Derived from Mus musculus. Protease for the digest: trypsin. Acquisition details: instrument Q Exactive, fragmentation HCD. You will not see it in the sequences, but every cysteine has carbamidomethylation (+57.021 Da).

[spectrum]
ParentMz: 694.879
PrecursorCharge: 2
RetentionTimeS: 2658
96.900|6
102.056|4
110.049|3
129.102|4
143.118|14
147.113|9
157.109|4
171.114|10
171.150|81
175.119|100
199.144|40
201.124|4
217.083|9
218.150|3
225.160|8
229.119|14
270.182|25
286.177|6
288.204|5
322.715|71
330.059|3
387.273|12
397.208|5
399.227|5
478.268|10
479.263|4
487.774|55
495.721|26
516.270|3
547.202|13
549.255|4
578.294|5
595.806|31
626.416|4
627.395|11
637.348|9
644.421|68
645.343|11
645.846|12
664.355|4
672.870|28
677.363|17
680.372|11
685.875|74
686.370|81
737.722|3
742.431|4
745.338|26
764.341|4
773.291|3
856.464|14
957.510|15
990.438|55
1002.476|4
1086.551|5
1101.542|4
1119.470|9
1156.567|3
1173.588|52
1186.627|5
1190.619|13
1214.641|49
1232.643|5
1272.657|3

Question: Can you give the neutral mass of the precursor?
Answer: 1387.743 Da, the result of (m/z minus 1.00728) times 2.

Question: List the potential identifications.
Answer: VVSETNDTRVLR, 99%

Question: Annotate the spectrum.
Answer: {"102.056": "immonium E", "157.109": "y1-H2O", "171.150": "a2", "175.119": "y1", "199.144": "b2", "217.083": "internal-SE", "286.177": "b3", "288.204": "y2", "387.273": "y3", "397.208": "b4-H2O", "479.263": "y8-NH3^2", "487.774": "y8^2", "516.270": "b5", "595.806": "y10^2", "626.416": "y5-H2O", "627.395": "y5-NH3", "644.421": "y5", "645.343": "y11^2", "645.846": "y11^2+i", "685.875": "p-H2O^2", "686.370": "p-NH3^2", "742.431": "y6-NH3", "745.338": "b7", "856.464": "y7-NH3", "957.510": "y8-NH3", "1086.551": "y9-NH3", "1173.588": "y10-NH3", "1190.619": "y10", "1214.641": "b11", "1272.657": "y11-NH3"}

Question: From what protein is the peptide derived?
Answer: Keratin, type I cytoskeletal 18 (Krt18, P05784), residues 411 to 422.

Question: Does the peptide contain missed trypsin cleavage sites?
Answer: No cut occurred after R9, so the count is 1.

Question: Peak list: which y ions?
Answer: y1, y2, y3, y5, y8, y10 and y11.